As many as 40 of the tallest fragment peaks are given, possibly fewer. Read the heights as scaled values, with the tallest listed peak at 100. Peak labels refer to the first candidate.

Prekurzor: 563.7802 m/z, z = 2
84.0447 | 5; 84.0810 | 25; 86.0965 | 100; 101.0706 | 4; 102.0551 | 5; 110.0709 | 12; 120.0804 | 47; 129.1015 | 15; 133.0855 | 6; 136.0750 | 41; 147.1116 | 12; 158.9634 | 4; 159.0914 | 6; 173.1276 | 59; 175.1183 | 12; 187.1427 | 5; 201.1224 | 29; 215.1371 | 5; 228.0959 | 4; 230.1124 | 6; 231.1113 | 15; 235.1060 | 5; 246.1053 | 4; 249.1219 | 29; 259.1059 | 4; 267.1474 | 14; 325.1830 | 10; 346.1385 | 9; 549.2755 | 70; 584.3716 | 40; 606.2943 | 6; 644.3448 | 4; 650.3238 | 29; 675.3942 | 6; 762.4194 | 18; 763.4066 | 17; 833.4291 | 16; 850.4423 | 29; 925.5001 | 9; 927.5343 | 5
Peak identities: 84.0447 imm(E-H2O) | 86.0965 imm(L/I) | 102.0551 a1 | 120.0804 imm(F) | 136.0750 imm(Y) | 173.1276 int. SL-CO | 175.1183 y1 | 187.1427 int. LT-CO | 201.1224 int. SL | 215.1371 int. LT | 235.1060 int. FS | 249.1219 a2 | 259.1059 b2-H2O | 346.1385 b3-H2O | 549.2755 y4 | 650.3238 y5 | 763.4066 y6 | 850.4423 y7
Sequences that fit:
  EFSLTPYNR | 0.99
Mods: none
Chemical formula: C51H75N13O16
Precursor mass error: +0.3 ppm
Share of listed intensity explained: 67%
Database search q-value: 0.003
Neutral mass: 1125.546 Da
Residues whose order the peaks leave open: E1-F2, P6-N8

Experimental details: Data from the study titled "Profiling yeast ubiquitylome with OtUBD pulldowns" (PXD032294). Source species: Saccharomyces cerevisiae. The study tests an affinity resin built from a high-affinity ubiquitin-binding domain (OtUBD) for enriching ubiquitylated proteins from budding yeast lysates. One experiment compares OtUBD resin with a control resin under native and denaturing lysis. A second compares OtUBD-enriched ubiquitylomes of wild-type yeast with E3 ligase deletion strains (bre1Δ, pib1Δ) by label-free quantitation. Experimental condition: material: whole cell lysate, affinity pulldown eluate; medium: YPD; time: mid-exponential phase. The protein sample was treated with trypsin for digestion. Acquired on Q Exactive.